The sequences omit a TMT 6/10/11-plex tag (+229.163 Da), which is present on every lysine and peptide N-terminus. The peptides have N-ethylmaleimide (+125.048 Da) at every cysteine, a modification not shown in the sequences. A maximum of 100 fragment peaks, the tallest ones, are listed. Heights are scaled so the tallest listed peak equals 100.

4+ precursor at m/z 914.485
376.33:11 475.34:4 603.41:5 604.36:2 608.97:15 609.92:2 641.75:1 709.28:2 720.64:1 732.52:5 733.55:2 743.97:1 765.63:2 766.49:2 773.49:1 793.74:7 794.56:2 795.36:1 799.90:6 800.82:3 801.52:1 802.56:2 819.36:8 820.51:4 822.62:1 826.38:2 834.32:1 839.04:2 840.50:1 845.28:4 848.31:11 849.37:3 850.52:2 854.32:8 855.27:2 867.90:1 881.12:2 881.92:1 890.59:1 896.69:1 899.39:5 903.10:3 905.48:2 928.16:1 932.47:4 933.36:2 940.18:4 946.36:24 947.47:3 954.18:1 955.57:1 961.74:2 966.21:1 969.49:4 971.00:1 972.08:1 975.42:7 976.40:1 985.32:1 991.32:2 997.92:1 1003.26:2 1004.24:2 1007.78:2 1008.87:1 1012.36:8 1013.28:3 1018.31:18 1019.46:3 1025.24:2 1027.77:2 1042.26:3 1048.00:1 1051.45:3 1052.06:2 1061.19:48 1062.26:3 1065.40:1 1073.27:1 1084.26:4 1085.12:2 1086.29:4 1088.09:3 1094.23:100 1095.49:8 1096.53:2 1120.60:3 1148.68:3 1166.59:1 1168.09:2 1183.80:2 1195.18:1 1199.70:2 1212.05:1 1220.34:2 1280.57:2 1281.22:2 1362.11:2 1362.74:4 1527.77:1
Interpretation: LATDKNDPHLCDFIETYYLSEQVK
Probability: 99%
Modified residues: only the fixed ones | Chemical formula: C157[13C]12H259N34[15N]3O50S | Monoisotopic mass: 3653.8896 Da | Explained intensity: 62% | Cleavages seen: 10 of 23 | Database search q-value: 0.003 | Protein: Ferritin heavy chain (Fth1, P09528) | Location: 121-144 | Observed mass: 3653.911 Da | Stretches of unproven order: L1-D7, P8-I14, T16-Y17
Marked peaks:
| m/z | ion |
|---|---|
| 376.33 | y1 |
| 475.34 | y2 |
| 603.41 | y3 |
| 604.36 | y3 iso1 |
| 608.97 | b7^2 |
| 732.52 | y4 |
| 733.55 | y4 iso1 |
| 819.36 | y5 |
| 820.51 | y5 iso1 |
| 848.31 | b17-H2O^3 |
| 854.32 | b17^3 |
| 946.36 | b19^3 |
| 1018.31 | b21^3 or b13-H2O^2 |
| 1061.19 | b22^3 |
| 1084.26 | b14^2 |
| 1094.23 | b23^3 or y15-H2O^2 |
| 1095.49 | y7 |
| 1096.53 | y7 iso1 |
| 1148.68 | b15^2 |
| 1220.34 | y17^2 |
| 1280.57 | b17^2 |
| 1362.11 | b18^2 |

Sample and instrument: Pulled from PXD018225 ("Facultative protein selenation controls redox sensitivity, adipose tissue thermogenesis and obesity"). In terms of species, the sample is from Mus musculus. Proteins were proteolysed with trypsin. Instrument = LTQ Orbitrap Velos; fragmentation = CID. Fragment tolerance: 0.5 m/z.